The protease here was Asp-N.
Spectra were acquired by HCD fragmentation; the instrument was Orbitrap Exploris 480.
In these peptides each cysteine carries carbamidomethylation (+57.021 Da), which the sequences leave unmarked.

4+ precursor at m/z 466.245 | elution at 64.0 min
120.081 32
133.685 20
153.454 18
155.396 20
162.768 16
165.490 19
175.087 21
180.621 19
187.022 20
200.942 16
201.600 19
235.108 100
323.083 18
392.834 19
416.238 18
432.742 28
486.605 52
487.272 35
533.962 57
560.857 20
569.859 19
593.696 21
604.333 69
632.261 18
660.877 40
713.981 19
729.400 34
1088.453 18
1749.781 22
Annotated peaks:
y(7)++: 432.742
y(10)++: 604.333
y(11)++: 660.877
y(12)++: 729.400
y(12)+++: 486.605
y(14)+++: 533.962
a(2): 235.108
imm. F: 120.081
Proposed peptide: DFAAHLTLEHRAPRDL (0.90)
Modified residues: none
Formula: C82H128N26O24
Explained intensity: 50%
Bond coverage: 5 of 15
Residues whose order the peaks leave open: D1-F2, T7-E9, H10-L16